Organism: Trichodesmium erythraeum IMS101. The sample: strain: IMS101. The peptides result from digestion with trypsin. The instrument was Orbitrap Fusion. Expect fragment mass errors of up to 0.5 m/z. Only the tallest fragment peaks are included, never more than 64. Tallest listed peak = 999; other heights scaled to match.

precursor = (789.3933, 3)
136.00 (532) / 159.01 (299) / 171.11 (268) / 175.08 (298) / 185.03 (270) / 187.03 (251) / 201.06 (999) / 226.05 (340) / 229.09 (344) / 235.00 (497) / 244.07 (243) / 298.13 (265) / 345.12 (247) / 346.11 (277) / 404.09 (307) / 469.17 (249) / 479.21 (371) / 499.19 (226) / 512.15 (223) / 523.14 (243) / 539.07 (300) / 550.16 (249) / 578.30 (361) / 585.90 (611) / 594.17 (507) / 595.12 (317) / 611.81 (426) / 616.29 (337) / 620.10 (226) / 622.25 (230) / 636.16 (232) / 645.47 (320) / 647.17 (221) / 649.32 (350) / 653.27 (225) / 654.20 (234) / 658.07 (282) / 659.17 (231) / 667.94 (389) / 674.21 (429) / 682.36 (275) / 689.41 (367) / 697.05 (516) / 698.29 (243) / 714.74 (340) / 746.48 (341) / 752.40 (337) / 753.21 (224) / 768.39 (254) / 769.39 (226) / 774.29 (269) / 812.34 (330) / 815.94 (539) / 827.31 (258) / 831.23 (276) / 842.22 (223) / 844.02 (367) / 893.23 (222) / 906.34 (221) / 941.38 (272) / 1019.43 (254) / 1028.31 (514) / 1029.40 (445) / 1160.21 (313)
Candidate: DLGWDKPQGLEVSEYAVNFAK, good
Mods: none
Chemical formula: C108H160N26O34
Measured neutral mass: 2365.158 Da
Annotated peaks: a2 (201.06), imm. Y (136.00), y16 3+ (594.17), y4 (479.21), y5 (578.30), y6 (649.32), b2 (229.09), y7 or b7 (812.34), imm. W (159.01), y8 (941.38), b9 2+ (499.19)